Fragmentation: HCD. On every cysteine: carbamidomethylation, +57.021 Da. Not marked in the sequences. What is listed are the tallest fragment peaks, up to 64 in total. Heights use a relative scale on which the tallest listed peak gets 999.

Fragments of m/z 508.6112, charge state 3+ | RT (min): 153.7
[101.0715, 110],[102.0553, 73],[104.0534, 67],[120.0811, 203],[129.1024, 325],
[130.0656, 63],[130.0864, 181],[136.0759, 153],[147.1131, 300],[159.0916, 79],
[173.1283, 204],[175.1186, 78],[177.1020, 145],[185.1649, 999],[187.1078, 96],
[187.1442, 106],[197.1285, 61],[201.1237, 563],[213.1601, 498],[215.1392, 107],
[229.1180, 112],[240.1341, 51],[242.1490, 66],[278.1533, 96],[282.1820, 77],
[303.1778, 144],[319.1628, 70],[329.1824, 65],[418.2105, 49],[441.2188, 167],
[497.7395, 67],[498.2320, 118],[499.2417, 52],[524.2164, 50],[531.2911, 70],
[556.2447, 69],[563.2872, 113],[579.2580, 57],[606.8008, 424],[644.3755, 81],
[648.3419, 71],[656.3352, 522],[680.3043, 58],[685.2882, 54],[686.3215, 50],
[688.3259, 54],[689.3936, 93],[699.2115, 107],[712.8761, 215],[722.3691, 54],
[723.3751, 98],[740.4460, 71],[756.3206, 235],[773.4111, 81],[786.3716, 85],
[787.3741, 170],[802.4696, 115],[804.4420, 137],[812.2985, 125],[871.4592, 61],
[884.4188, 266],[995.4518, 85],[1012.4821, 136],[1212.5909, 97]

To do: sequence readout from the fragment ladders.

The precursor sits at m/z 508.6112 with charge 3+, so the neutral mass is 1522.812 Da.

In the y series, reading runs from the C-terminus and begins at water plus a proton (19.018):
y1 147.1131: +128.0953 = K
y2 278.1533: +131.0402 = M
y3 441.2188: +163.0655 = Y
y4 556.2447: +115.0259 = D
y5 685.2882: +129.0435 = E
y6 756.3206: +71.0324 = A
y7 884.4188: +128.0982 = K
y8 1012.4821: +128.0633 = Q
y10 1212.5909: +200.1088 = a gap that fits L/I + S, or T + V (order open)
Remaining mass between the last y ion and MH+: 311.23 = a stretch of undetermined residues

That gives [311.23][200.1088]QKAEDYMK; these steps do not settle the rest.

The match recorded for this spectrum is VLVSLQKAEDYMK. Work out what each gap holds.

311.23: VLV, 311.221 by calculation
200.1088: SL, 200.116 by calculation
The whole peptide comes to 1522.807 Da, against 1522.812 measured.

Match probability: 99%
What each peak is: {"y(1)": 147.1131, "y(2)": 278.1533, "y(3)": 441.2188, "y(4)": 556.2447, "y(5)": 685.2882, "y(6)": 756.3206, "y(7)": 884.4188, "y(8)": 1012.4821, "y(9)^2": 563.2872, "y(10)": 1212.5909, "y(10)^2": 606.8008, "y(11)^2": 656.3352, "y(12)^2": 712.8761, "b(2)": 213.1601, "y(1)-H2O": 129.1024, "y(1)-NH3": 130.0864, "y(8)-NH3": 995.4518, "y(8)-H2O^2": 497.7395, "y(8)-NH3^2": 498.2320, "a(2)": 185.1649, "internal SL-CO": 173.1283, "internal VS": 187.1078, "internal SL": 201.1237, "internal LQ": 242.1490, "internal SLQ": 329.1824, "imm. Q": 101.0715, "imm. E": 102.0553, "imm. M": 104.0534, "imm. Y": 136.0759}